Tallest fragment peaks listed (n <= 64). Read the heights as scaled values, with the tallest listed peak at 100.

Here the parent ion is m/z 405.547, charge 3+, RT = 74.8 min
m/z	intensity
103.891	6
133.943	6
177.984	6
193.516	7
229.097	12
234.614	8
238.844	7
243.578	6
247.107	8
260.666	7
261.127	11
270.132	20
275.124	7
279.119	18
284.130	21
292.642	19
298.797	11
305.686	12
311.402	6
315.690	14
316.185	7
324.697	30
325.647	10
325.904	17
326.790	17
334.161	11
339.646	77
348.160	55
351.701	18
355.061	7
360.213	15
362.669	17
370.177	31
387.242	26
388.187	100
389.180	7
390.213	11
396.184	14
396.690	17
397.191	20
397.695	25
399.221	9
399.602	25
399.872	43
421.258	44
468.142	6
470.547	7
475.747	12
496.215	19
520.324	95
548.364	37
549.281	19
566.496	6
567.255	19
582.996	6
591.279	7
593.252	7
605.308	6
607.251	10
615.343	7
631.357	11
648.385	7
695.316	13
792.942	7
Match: DSHGVAQVRFV 99%
Mods: none
Formula: C53H83N17O16
Share of listed intensity explained: 47%
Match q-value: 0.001
Protein match: Small ribosomal subunit protein uS15 (RPS13, P62277)
Organism: Homo sapiens
Measured neutral mass: 1213.619 Da
Stretches of unproven order: D1-V5
What each peak is:
260.666 → y4 2+
275.124 → b6-H2O 2+
284.130 → b6 2+
316.185 → y5-NH3 2+
324.697 → y5 2+
339.646 → b7-NH3 2+
348.160 → b7 2+
351.701 → y6-NH3 2+
360.213 → y6 2+
389.180 → b8-NH3 2+
397.695 → b8 2+
399.872 → parent-NH3 3+
421.258 → y3
475.747 → b9 2+
496.215 → b5
520.324 → y4
549.281 → b10 2+
567.255 → b6
631.357 → y5-NH3
648.385 → y5
695.316 → b7

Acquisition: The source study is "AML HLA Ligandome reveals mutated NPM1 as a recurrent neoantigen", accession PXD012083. The sample is from Homo sapiens. The study profiles HLA class I and class II (HLA-DR) ligandomes of primary acute myeloid leukemia tumor samples and two AML cell lines to look for endogenous neoantigens from recurrent shared mutations such as NPM1. Thirteen patient PBMC samples were each measured three times with complementary acquisition methods on an Orbitrap Elite, and the cell lines were measured on a Fusion Lumos. These peptides were analyzed without prior protease digestion. MS/MS fragmentation: CID.